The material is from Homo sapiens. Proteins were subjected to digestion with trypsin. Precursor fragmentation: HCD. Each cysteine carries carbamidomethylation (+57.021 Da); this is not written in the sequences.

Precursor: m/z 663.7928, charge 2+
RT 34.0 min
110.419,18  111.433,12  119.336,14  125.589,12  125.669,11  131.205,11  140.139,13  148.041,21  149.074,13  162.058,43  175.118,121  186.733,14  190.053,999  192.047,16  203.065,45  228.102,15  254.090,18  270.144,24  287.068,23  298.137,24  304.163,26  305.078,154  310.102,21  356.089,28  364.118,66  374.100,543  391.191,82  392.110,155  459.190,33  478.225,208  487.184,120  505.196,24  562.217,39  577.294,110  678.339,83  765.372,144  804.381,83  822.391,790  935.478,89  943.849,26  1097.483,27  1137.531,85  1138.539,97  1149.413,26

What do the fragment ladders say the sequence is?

The precursor ion (m/z 663.7928, charge 2+) has a neutral mass of 1325.571 Da.

y series read C-terminus first; origin at water plus a proton (19.018):
y1 175.118: +156.100 = R
y2 304.163: +129.045 = E
y3 391.191: +87.028 = S
y4 478.225: +87.034 = S
y5 577.294: +99.069 = V
y6 678.339: +101.045 = T
y7 765.372: +87.033 = S
y8 822.391: +57.019 = G
y9 935.478: +113.087 = L/I
y11 1137.531: +202.053 = tentatively D + S, order unknown
From the last y ion to the intact peptide (MH+): 189.05 = M(+15.99) with the terminal +42.01

From the N-terminus, the b series, with one proton (1.007) as its origin:
b1 190.053: +189.046 = M(+15.99) with the terminal +42.01
b2 305.078: +115.025 = D
b3 392.110: +87.032 = S
b4 505.196: +113.086 = L/I
b5 562.217: +57.021 = G

Match = [Acetyl]-M[Oxidation]DSIGSTVSSER, mass (calc.) = 1325.577 Da. The steps do not tell L from I, so the letters chosen there are not shown by the ladders.

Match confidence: confident, 99%
Fragment annotation: {"162.058": "a1", "175.118": "y1", "190.053": "b1", "203.065": "int. DS", "287.068": "b2-H2O", "304.163": "y2", "305.078": "b2", "364.118": "a3", "374.100": "b3-H2O", "391.191": "y3", "392.110": "b3", "478.225": "y4", "487.184": "b4-H2O", "505.196": "b4", "562.217": "b5", "577.294": "y5", "678.339": "y6", "765.372": "y7", "804.381": "y8-H2O", "822.391": "y8", "935.478": "y9", "1137.531": "y11", "1138.539": "y11 isotope"}